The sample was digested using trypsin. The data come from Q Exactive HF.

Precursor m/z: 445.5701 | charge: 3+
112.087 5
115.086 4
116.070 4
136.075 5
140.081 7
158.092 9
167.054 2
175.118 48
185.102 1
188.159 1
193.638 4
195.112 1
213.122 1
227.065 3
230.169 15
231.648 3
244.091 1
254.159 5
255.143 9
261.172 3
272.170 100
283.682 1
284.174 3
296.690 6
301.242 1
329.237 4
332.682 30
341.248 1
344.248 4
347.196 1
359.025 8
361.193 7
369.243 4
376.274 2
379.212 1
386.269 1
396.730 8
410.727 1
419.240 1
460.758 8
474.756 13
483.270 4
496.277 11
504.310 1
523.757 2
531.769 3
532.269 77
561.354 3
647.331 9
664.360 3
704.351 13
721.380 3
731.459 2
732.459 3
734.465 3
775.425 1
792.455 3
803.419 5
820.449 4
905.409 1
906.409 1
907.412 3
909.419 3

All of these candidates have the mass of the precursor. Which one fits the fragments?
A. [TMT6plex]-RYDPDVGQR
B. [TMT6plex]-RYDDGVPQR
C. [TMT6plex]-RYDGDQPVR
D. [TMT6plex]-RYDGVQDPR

Answer: D

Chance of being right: 99%
What each peak is: [(112.087, "imm. R-NH3"), (136.075, "imm. Y"), (158.092, "y1-NH3"), (175.118, "y1"), (193.638, "b1++"), (230.169, "tag ion"), (244.091, "internal-QD"), (254.159, "y2-H2O"), (255.143, "y2-NH3"), (272.170, "y2"), (332.682, "b3++"), (361.193, "b4++"), (386.269, "b1"), (410.727, "b5++"), (474.756, "b6++"), (523.757, "b7-NH3++"), (532.269, "b7++"), (647.331, "b3-NH3"), (664.360, "b3"), (704.351, "b4-NH3"), (721.380, "b4"), (792.455, "a5"), (803.419, "b5-NH3"), (820.449, "b5")]